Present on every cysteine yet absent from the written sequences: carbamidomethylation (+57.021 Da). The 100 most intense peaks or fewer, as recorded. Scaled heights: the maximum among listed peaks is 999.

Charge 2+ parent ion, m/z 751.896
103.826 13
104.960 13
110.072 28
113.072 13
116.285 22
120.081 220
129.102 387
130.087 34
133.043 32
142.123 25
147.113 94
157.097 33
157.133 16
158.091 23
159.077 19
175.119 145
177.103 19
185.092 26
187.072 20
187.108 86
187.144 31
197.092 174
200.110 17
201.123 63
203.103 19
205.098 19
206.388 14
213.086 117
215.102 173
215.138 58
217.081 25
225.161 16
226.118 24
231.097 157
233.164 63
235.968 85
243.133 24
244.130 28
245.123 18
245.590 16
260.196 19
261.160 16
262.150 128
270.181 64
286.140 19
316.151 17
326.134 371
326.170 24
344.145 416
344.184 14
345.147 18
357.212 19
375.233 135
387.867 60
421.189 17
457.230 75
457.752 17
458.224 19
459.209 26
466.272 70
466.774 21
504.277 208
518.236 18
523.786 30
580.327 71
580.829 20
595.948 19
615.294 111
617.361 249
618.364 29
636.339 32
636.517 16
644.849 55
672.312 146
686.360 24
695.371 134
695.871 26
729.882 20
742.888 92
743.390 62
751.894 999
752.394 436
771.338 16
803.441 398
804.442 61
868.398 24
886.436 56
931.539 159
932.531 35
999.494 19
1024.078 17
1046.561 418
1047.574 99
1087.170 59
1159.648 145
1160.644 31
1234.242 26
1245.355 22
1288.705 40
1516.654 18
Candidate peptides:
#1 [Acetyl]-ATEIDKWIEISR [almost certain, 99%]
Modified residues: acetylation on the N-terminus
Formula: C67H107N17O22
Explained intensity: 74%
Protein match: Serine/threonine-protein phosphatase (TRIADDRAFT_38140, B3S627)
Residues: 2-13
Precursor neutral mass: 1501.777 Da
Identified fragments: 158.091 y1-NH3, 175.119 y1, 187.108 a2, 197.092 b2-H2O, 201.123 int(IS), 203.103 int(TE-CO), 213.086 int(TE-H2O), 215.102 b2, 215.138 int(EI-CO), 231.097 int(TE), 243.133 int(EI), 244.130 int(DK), 245.123 y2-NH3, 262.150 y2, 316.151 a3, 326.134 b3-H2O, 326.170 int(TEI-H2O), 344.145 b3, 344.184 int(TEI), 345.147 b3 iso1, 357.212 int(IDK), 375.233 y3, 457.230 b4, 459.209 int(TEID), 466.272 y7 2+, 466.774 y7 2+ iso1, 504.277 y4, 523.786 y8 2+, 580.327 y9 2+, 580.829 y9 2+ iso1, 617.361 y5, 618.364 y5 iso1, 636.339 y10-NH3 2+, 644.849 y10 2+, 695.371 y11 2+, 695.871 y11 2+ iso1, 742.888 parent-H2O 2+, 743.390 parent-H2O 2+ iso1, 751.894 parent 2+, 752.394 parent 2+ iso1, 803.441 y6, 804.442 y6 iso1, 886.436 b7, 931.539 y7, 1046.561 y8, 1047.574 y8 iso1, 1159.648 y9, 1160.644 y9 iso1

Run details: In terms of species, the sample is from Trichoplax sp. H2. The sample: material: whole animals. Digestion of the proteins employed trypsin. For these measurements the instrument was Q Exactive and fragmentation was done by HCD.